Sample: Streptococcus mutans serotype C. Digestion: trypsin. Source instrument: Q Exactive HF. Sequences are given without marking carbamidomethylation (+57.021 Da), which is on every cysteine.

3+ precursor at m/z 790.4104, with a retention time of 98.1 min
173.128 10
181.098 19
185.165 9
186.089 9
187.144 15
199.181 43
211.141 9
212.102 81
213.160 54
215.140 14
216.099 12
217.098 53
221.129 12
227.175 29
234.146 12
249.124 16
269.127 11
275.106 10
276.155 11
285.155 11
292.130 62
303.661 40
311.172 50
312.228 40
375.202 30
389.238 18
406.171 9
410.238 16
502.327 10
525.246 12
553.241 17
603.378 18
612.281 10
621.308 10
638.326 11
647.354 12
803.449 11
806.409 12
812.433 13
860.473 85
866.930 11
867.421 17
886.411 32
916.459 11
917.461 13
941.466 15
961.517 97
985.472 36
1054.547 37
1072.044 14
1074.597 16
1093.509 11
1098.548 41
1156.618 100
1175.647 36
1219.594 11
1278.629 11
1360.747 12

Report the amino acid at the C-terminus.
K, lysine.

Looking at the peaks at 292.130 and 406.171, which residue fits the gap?
The gap comes to 114.041. The residue that fits is asparagine (N), residue mass 114.043.

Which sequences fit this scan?
- YQNFLSQQGQTLTGAETLLEK - 90%

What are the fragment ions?
b2-NH3 275.11
y2 276.16
b2 292.13
int NFL 375.20
y3 389.24
b3 406.17
y4 502.33
a4 525.25
b4 553.24
y5 603.38
y7 803.45
y8 860.47
y9 961.52
y10 1074.60
y11 1175.65
y13 1360.75

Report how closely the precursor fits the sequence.
The calculated value is m/z 790.4043, and the resulting error is +7.7 ppm.